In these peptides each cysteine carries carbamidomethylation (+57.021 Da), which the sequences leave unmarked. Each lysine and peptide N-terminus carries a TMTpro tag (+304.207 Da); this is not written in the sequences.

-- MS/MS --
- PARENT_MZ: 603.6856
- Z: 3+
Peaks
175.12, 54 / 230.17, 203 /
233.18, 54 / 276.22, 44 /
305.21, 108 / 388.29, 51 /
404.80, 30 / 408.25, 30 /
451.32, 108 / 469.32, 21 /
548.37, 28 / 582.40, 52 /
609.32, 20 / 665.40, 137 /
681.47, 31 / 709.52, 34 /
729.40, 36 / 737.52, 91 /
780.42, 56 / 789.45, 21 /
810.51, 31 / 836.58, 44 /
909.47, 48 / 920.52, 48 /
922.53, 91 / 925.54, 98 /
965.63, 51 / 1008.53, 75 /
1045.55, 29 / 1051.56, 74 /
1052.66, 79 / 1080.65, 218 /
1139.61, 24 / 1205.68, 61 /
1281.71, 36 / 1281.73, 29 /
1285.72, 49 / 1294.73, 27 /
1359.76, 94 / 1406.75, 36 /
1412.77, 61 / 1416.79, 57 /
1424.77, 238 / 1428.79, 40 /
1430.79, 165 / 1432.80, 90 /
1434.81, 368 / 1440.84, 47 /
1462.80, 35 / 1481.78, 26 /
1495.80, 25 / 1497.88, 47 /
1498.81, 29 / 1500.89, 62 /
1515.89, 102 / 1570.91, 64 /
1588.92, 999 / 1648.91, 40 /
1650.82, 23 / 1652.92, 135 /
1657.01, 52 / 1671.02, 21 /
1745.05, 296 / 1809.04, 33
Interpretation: KVEDM(+15.99)MK
ID confidence: 45%
Alternative assignments: KVEDMM(+15.99)K - 40%
Observed mass: 1808.035 Da
Fragment matches under the best match:
- 451.32: y1
- 729.40: y3
- 737.52: b1
- 836.58: b2
- 965.63: b3
- 1080.65: b4
- 665.40: y3-CH4SO
- 780.42: y4-CH4SO
- 909.47: y5-CH4SO
- 1008.53: y6-CH4SO
- 1294.73: b6-CH4SO
- 709.52: a1
- 1052.66: a4
- 1809.04: parent
- 305.21: cleaved tag

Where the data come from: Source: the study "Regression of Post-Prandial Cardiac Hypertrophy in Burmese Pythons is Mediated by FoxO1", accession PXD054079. Organism(s): Python bivittatus. Conditions of this sample: material: heart ventricle tissue; mixed: pooled feeding timepoints (TMT multiplex). The proteins were cleaved with trypsin. Spectra were acquired on Q Exactive HF-X. These are deconvoluted peaks, so an ion of higher charge, the precursor included, can appear at its 1+ m/z.